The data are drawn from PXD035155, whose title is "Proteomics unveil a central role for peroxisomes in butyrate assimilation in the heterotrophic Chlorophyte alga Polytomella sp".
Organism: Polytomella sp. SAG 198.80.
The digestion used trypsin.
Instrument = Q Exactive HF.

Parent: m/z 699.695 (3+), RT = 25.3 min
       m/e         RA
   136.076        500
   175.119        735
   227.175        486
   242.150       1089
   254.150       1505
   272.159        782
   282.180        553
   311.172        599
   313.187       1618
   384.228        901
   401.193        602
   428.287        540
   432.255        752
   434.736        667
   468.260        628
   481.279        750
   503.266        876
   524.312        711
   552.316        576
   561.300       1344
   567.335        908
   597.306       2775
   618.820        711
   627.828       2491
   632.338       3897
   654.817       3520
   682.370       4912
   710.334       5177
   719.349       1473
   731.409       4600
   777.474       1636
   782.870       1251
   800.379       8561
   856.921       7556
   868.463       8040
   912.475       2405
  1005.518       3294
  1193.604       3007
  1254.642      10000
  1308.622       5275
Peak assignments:
- 175.119: y1 +R
- 432.255: y4 +SIG
- 561.300: y5 +E
- 632.338: y6 +A
- 731.409: y7 +V
- 868.463: y8 +H
- 434.736: y8^2+
- 1005.518: y9 +H
- 503.266: y9^2+
- 1193.604: y11 +ST
- 597.306: y11^2+
- 1308.622: y12 +D
- 654.817: y12^2+
- 800.379: y14^2+ +YQ
- 856.921: y15^2+ +L
- 272.159: b3 +ASL
- 710.334: y13-NH3^2+
- 254.150: b3-H2O
- 227.175: internal-LL
- 136.076: Y immonium
Best hit: ASLLLYQDSTHHVAESIGR
Certainty: confident
Lower-ranked matches: none
Formula: C91H145N27O30; Matched intensity: 65%; Cleavages seen: 12 of 18; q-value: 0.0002